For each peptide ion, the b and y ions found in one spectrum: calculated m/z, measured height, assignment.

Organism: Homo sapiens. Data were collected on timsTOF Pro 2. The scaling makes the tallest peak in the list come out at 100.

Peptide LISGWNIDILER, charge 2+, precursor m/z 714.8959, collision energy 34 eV
304.1616 97 y2
557.3082 92 b5
645.3566 30 y5
671.3511 89 b6
758.4407 100 y6
784.4352 100 b7
872.4836 48 y7
899.4622 67 b8
1058.5629 91 y8
1115.5844 30 y9
1125.6302 52 b10
1202.6165 71 y10
1315.7004 20 y11

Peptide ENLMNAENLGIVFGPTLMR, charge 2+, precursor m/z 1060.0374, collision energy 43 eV
357.1768 82 b3
617.3439 74 y5
674.3654 80 y6
821.4338 68 y7
920.5023 89 y8
1029.4669 100 b9
1203.6918 68 y11

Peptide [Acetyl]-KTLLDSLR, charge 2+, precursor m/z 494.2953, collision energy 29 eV
272.1605 12 b2
288.2030 22 y2
385.2445 23 b3
490.2620 49 y4
498.3286 15 b4
603.3461 100 y5
716.4301 38 y6
817.4778 8 y7